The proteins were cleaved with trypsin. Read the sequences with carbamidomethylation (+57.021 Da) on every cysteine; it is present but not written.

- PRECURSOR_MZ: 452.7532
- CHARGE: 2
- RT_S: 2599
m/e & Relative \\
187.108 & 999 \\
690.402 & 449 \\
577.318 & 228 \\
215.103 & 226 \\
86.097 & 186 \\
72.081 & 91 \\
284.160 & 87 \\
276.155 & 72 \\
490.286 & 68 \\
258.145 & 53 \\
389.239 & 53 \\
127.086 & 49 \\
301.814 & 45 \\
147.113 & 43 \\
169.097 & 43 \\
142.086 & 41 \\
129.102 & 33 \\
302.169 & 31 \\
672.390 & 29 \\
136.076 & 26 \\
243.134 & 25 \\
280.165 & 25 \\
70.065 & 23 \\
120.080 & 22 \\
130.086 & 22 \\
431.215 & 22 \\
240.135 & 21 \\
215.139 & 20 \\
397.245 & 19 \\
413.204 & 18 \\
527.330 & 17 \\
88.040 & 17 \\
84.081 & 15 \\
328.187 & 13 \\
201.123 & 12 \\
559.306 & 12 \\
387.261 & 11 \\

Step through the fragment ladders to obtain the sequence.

The 2+ precursor ion, m/z 452.7532, has neutral mass 903.492 Da.

From the C-terminus, the y series, with water plus one proton (19.018) as its origin:
y1 147.113: +128.095 = K
y2 276.155: +129.042 = E
y3 389.239: +113.084 = L/I
y4 490.286: +101.047 = T
y5 577.318: +87.032 = S
y6 690.402: +113.084 = L/I
Step from the final y ion to the whole peptide (MH+): 214.10 = perhaps D + V (order unknown)

b series | from N-terminus | start H+ (1.007):
b2 215.103: +214.096 = perhaps D + V (order unknown)
b3 328.187: +113.084 = L/I

Combined: [gap 214.096]LSTLEK. These steps give only the mass of each gap. Any L could be I.

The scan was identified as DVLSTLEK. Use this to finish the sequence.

DV weighs 214.095, for the gap of 214.096.
The peptide's calculated mass is 903.491 Da.

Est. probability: 99%
Fragment annotation:
72.081	immonium V
84.081	immonium K-NH3
86.097	immonium L/I
88.040	a1
129.102	y1-H2O
130.086	y1-NH3
147.113	y1
187.108	a2
201.123	int(LS)
215.103	b2
215.139	int(TL)
243.134	int(LE)
258.145	y2-H2O
276.155	y2
284.160	int(LST-H2O)
302.169	int(LST)
328.187	b3
389.239	y3
431.215	int(STLE)
490.286	y4
559.306	y5-H2O
577.318	y5
672.390	y6-H2O
690.402	y6